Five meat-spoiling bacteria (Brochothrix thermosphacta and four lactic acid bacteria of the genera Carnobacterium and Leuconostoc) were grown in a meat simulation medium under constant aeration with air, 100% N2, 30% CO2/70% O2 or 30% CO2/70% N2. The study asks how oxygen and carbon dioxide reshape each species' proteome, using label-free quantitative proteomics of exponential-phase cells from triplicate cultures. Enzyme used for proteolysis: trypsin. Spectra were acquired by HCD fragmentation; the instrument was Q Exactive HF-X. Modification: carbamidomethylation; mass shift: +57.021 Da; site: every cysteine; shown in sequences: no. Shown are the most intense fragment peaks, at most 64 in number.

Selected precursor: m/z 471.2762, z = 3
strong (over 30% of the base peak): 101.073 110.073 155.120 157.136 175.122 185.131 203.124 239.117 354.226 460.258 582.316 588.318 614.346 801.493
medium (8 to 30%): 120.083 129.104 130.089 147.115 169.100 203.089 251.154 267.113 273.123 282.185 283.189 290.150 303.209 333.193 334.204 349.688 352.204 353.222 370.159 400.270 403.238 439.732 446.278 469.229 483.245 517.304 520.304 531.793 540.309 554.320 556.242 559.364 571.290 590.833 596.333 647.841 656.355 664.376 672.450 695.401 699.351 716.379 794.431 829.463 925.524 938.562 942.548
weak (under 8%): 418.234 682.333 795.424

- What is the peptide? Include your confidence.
  ALSTTHEILIASR (99%)

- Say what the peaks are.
  157.136 is a2, 614.346 is y11(2+), 175.122 is y1, 110.073 is H immonium, 801.493 is y7, 185.131 is b2, 559.364 is y5, 672.450 is y6, 446.278 is y4, 333.193 is y3, 520.304 is y9(2+), 938.562 is y8
Apparently also in the isolation window: VMTHLIQQGLDR/3 at m/z 470.93, with 290.150 is y2, 403.238 is y3, 460.258 is y4, 469.229 is b4, 582.316 is b5, 588.318 is y5, 695.401 is b6, 716.379 is y6, 829.463 is y7, 942.548 is y8